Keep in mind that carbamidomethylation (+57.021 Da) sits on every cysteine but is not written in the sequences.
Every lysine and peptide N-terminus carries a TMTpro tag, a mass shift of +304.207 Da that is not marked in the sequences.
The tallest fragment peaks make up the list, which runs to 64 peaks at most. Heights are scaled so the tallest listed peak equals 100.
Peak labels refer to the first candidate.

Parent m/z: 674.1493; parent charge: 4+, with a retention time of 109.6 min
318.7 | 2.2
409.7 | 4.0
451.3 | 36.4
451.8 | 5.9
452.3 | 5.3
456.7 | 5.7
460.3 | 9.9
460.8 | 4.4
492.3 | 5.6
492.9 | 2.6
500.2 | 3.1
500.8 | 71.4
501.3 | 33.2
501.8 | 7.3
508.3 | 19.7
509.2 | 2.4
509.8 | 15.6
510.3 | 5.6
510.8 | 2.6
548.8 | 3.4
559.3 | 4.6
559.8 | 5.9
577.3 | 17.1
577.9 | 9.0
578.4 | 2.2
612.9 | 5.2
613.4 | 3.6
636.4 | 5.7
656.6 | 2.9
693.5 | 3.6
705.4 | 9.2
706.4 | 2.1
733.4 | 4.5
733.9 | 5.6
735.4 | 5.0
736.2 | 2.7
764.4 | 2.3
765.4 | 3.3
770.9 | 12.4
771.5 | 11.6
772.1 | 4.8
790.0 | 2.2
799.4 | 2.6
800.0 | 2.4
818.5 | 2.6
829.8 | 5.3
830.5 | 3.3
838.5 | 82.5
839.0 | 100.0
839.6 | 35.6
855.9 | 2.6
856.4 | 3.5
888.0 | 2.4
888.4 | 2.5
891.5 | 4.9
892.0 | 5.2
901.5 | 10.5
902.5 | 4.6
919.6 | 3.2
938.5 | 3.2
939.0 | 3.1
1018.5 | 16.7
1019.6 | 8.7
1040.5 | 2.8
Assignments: 451.3: y1, 508.3: y2, 636.4: y3, 765.4: y4, 577.3: y8(2+), 733.4: y12(2+), 790.0: y13(2+), 839.0: y14(2+), 938.5: y16(2+), 705.4: b4, 818.5: b5, 919.6: b6, 460.3: b6(2+), 1018.5: b7, 509.8: b7(2+), 770.9: b13(2+), 501.3: b2-18, 901.5: b6-18, 509.2: y2 isotope, 706.4: b4 isotope, 902.5: b6-18 isotope, 1019.6: b7 isotope
Best match: TLGELTVPLGALAGIAFEQGK
Posterior probability: 0.99
Modifications: only the fixed ones
Formula: C111[13C]14H207N25[15N]4O35
Calculated mass: 2692.5660 Da
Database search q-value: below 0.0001
From protein: Tat pathway signal sequence domain protein (KY5_2926, A0A291Q935)
Organism: Streptomyces formicae

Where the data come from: Sample origin: Streptomyces formicae. Recorded for this sample: material: whole-cell biomass; medium: SFM agar; time: 5 days growth. The protease used was trypsin. Precursors were fragmented using CID; instrument: Orbitrap Eclipse. MS2 resolution: low (0.5 m/z tolerance).